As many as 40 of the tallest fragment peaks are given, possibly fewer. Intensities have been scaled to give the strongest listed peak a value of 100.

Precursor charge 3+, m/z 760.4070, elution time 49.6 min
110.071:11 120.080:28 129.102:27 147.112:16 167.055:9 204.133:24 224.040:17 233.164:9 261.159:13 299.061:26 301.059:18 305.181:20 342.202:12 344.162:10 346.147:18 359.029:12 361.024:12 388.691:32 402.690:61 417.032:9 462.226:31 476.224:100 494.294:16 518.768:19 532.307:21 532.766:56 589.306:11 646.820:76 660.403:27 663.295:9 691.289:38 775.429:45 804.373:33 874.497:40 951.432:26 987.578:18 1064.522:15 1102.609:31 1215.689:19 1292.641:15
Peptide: SGGTHNHLFLLDLVDKNLTGK (confidence 99%)
Elemental formula: C101H163N29O31; Theoretical neutral mass: 2278.2070 Da; Precursor mass error: -3.4 ppm; Share of listed intensity explained: 81%; Cleavages seen: 13 of 20; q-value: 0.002
Ions assigned: b9++ (476.224); b12++ (646.820); b8++ (402.690); b10++ (532.766); y7 (775.429); y8 (874.497); b7 (691.289); b8 (804.373); y10 (1102.609); F immonium (120.080); y6 (660.403); y1-H2O (129.102); b9 (951.432); y2 (204.133); y5 (532.307); y3 (305.181); y11 (1215.689); y9 (987.578); b7++ (346.147); y9++ (494.294); y1 (147.112); b12 (1292.641); b10 (1064.522); internal LF (261.159); internal LLD (342.202); H immonium (110.071); b11++ (589.306); internal LF-CO (233.164); a7 (663.295)

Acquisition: Digested with trypsin. Data acquired on Q Exactive HF.